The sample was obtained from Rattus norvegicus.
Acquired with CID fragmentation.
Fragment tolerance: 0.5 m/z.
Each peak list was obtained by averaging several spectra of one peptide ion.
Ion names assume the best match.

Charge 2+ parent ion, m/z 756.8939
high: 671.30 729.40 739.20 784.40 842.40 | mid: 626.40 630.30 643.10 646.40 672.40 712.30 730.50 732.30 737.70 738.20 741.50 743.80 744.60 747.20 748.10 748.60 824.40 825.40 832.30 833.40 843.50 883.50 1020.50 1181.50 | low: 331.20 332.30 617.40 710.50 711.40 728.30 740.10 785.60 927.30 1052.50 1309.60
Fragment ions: 671.30 -> y_6, 784.40 -> y_7 +L, 883.50 -> y_8 +V, 1020.50 -> y_9 +H, 626.40 -> y_12^2 +SGS, 630.30 -> b_6, 729.40 -> b_7 +V, 842.40 -> b_8 +L, 1052.50 -> b_10 +PL, 1181.50 -> b_11 +E, 1309.60 -> b_12 +Q, 617.40 -> y_12-H2O^2, 331.20 -> b_3-H2O, 712.30 -> b_7-NH3, 824.40 -> b_8-H2O, 825.40 -> b_8-NH3, 748.10 -> precursor-H2O^2, 672.40 -> y_6 13C, 730.50 -> b_7 13C, 785.60 -> y_7 13C, 843.50 -> b_8 13C
Peptide: FNSGSHVLPLEQGK 0.99
Modifications: none
Molecular formula: C67H105N19O21
Calculated mass: 1511.7732 Da
Explained intensity: 65%
Bond coverage: 8 of 13
Species: Rattus norvegicus